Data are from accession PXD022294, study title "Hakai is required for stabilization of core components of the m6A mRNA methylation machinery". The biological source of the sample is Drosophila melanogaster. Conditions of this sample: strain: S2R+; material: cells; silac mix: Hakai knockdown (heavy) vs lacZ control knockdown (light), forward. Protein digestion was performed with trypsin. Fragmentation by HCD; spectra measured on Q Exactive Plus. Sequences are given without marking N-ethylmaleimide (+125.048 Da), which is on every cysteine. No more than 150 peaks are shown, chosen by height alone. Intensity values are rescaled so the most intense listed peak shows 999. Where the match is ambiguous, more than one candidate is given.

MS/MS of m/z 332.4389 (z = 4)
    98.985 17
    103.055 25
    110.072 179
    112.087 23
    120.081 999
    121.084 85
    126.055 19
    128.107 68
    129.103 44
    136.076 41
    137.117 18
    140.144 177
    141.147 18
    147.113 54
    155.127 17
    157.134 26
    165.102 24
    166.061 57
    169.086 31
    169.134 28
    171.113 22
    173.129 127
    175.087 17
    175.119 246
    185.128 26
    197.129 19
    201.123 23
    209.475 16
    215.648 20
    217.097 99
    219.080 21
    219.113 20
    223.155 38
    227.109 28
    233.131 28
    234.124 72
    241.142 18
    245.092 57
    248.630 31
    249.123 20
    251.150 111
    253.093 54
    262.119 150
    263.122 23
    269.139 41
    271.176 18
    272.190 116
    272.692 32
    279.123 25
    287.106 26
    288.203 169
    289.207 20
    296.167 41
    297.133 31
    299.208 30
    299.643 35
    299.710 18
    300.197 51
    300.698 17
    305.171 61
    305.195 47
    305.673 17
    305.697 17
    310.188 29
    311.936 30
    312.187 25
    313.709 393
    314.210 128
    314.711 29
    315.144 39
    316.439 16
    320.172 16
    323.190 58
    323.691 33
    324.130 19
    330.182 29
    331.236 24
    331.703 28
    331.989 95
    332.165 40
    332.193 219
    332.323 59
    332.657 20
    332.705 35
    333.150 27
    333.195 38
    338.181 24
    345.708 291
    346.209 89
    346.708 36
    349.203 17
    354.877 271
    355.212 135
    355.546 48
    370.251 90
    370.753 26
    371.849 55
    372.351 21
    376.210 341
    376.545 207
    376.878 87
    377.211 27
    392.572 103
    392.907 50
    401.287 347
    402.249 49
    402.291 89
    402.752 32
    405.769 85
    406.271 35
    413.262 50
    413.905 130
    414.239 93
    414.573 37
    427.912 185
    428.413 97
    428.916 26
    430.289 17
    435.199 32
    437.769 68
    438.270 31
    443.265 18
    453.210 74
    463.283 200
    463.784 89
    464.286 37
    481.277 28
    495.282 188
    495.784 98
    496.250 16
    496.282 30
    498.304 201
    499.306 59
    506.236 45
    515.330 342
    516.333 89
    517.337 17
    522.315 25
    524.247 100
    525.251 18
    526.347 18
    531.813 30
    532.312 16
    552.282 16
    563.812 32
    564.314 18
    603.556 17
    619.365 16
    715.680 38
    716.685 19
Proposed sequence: SLHDAIM[+15.9949]IVRR
How sure: 99%
Intensity explained: 41%
Bond coverage: 9 of 10
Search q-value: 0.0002
From protein: T-complex protein 1 subunit eta (CCT7, Q9VHL2)
Position in protein: 387-397
Species: Drosophila melanogaster
Explained peaks: 110.072 [imm(H)], 112.087 [imm(R-NH3)], 173.129 [a2], 175.119 [y1], 201.123 [b2], 215.648 [y3^2], 227.109 [b4^2], 272.190 [y4^2], 272.692 [y4^2 iso1], 310.188 [a3], 313.709 [y5-CH4SO^2], 314.210 [y5-CH4SO^2 iso1], 314.711 [y5-CH4SO^2 iso2], 316.439 [prec-CH4SO^4], 320.172 [b3-H2O], 324.130 [HDA internal], 332.165 [AIM[+15.9949] internal], 338.181 [b3], 345.708 [y5^2], 346.209 [y5^2 iso1], 346.708 [y5^2 iso2], 370.251 [y6-CH4SO^2], 370.753 [y6-CH4SO^2 iso1], 376.210 [y9^3], 376.545 [y9^3 iso1], 376.878 [y9^3 iso2], 377.211 [y9^3 iso3], 402.249 [y6^2], 402.752 [y6^2 iso1], 405.769 [y7-CH4SO^2], 406.271 [y7-CH4SO^2 iso1], 413.262 [y3-NH3], 413.905 [y10^3], 414.239 [y10^3 iso1], 414.573 [y10^3 iso2], 430.289 [y3], 435.199 [b4-H2O], 437.769 [y7^2], 438.270 [y7^2 iso1], 453.210 [b4], 463.283 [y8-CH4SO^2], 463.784 [y8-CH4SO^2 iso1], 464.286 [y8-CH4SO^2 iso2], 495.282 [y8^2], 495.784 [y8^2 iso1], 496.250 [a5], 496.282 [y8^2 iso2], 506.236 [b5-H2O], 524.247 [b5], 525.251 [b5 iso1], 526.347 [y4-NH3], 531.813 [y9-CH4SO^2], 532.312 [y9-CH4SO^2 iso1], 563.812 [y9^2], 564.314 [y9^2 iso1]